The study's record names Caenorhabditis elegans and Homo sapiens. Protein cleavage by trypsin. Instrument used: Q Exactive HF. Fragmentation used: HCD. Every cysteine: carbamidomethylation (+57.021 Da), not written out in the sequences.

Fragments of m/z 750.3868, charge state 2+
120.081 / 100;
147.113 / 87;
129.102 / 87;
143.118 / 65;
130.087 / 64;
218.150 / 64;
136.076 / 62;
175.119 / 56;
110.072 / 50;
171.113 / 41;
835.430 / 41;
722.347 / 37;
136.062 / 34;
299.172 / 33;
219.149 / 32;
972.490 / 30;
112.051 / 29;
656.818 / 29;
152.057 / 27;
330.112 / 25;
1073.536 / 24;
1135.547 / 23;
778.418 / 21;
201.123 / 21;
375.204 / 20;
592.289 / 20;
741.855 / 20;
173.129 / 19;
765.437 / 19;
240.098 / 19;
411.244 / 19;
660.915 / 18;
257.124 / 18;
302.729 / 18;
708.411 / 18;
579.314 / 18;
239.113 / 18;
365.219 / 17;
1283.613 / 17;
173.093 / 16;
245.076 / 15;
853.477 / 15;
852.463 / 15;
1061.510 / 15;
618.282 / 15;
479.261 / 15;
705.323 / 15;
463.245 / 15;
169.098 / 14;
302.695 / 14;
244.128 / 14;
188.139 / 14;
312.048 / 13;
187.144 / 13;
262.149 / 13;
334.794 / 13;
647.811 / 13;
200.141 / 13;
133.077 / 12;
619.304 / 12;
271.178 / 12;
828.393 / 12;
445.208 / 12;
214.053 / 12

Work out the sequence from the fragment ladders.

Since the precursor at m/z 750.3868 has charge 2+, its neutral mass is 1498.759 Da.

The y-ion series, read from the C-terminus, with a start of 19.018 (water plus a proton):
y1 147.113: +128.095 = K
y2 218.150: +71.037 = A
y3 365.219: +147.069 = F
y4 479.261: +114.042 = N
y6 722.347: +243.086 = a gap that could be D + Q, or E + N, or G + W
y7 835.430: +113.083 = L/I
y8 972.490: +137.060 = H
y9 1073.536: +101.046 = T
From the last y ion to the whole peptide (MH+): 426.23 = an unresolved gap

b ions in order from the N-terminus, measured from a proton (1.007):
b2 171.113: +170.106 = a gap that could be A + V, or G + L/I
b3 299.172: +128.059 = Q
b? 778.418: +479.246 = an unresolved gap
b? 1135.547: +357.129 = an unresolved gap
Delta (MH+ - H2O - last b): 346.21 = an unresolved gap

b 299.172 plus y 1073.536 differs from the neutral mass plus two protons by 128.07 = Q

Partial sequence: <170.106>QQTHL<243.086>NFAK. Leu and Ile weigh the same, so both are written L.

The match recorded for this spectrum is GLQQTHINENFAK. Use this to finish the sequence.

GL weighs 170.106, for the gap of 170.106.
NE weighs 243.086, for the gap of 243.086.
Calculated mass 1498.753 Da; observed 1498.759 Da.

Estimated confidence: 99%
Peaks accounted for:
| m/z | ion |
|---|---|
| 120.08 | immonium F |
| 147.11 | y1 |
| 129.10 | y1-H2O |
| 143.12 | a2 |
| 130.09 | y1-NH3 |
| 218.15 | y2 |
| 110.07 | immonium H |
| 171.11 | b2 |
| 835.43 | y7 |
| 722.35 | y6 |
| 299.17 | b3 |
| 972.49 | y8 |
| 656.82 | y11-NH3^2+ |
| 1073.54 | y9 |
| 1135.55 | b10 |
| 778.42 | b7 |
| 201.12 | y2-NH3 |
| 257.12 | internal QQ |
| 239.11 | internal TH |
| 365.22 | y3 |
| 479.26 | y4 |
| 705.32 | y6-NH3 |
| 200.14 | y2-H2O |
| 271.18 | a3 |